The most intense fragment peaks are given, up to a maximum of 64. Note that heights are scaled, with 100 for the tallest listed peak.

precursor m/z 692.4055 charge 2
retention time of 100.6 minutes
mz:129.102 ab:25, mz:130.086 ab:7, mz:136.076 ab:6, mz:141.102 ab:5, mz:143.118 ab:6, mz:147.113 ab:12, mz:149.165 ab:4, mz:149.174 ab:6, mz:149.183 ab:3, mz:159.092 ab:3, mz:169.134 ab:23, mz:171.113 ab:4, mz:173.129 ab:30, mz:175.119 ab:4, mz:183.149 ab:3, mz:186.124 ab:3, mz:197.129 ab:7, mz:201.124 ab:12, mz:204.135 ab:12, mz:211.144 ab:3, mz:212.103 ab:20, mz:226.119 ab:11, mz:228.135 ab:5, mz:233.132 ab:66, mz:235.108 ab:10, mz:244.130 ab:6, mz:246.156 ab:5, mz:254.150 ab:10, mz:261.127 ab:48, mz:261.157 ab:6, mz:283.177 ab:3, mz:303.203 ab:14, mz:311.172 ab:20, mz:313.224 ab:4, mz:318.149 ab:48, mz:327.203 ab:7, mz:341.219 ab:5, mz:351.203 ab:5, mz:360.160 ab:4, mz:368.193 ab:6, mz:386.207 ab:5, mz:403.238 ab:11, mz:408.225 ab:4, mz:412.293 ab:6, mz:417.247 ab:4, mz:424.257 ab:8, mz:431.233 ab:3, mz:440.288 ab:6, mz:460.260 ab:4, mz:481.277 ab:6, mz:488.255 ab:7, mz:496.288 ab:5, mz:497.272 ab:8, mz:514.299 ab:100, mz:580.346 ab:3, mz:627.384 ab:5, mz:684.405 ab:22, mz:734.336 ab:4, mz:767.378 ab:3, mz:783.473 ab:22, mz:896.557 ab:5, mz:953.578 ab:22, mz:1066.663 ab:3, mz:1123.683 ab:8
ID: M(+15.99)IGIGIVGLPNVGK
Conf.: near certain, 99%
Formula: C62H110N16O17S
Calculated monoisotopic mass: 1382.7956 Da
Precursor mass error: +0.6 ppm
Taxon: Fusobacterium nucleatum
Peak annotations:
- 147.113: y1
- 204.135: y2
- 303.203: y3
- 417.247: y4
- 514.299: y5
- 627.384: y6
- 684.405: y7
- 783.473: y8
- 896.557: y9
- 953.578: y10
- 1066.663: y11
- 1123.683: y12
- 261.127: b2
- 318.149: b3
- 431.233: b4
- 488.255: b5
- 129.102: y1-H2O
- 130.086: y1-NH3
- 186.124: y2-H2O
- 497.272: y5-NH3
- 197.129: b2-CH4SO
- 254.150: b3-CH4SO
- 424.257: b5-CH4SO
- 233.132: a2
- 403.238: a4
- 460.260: a5
- 143.118: internal-IG-CO
- 171.113: internal-IG
- 183.149: internal-LP-CO
- 211.144: internal-LP
- 212.103: internal-PN
- 228.135: internal-GIG
- 311.172: internal-PNV
- 327.203: internal-GIVG
- 341.219: internal-IGIG
- 368.193: internal-PNVG

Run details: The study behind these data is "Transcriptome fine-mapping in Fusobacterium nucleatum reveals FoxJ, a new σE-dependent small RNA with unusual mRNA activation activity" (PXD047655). The sample was sourced from Fusobacterium nucleatum subsp. nucleatum ATCC 23726. The sample: strain: ATCC 23726; material: cells; genome: NZ_CP028109.1. Digest: trypsin. Spectra from Orbitrap Fusion, fragmentation method HCD.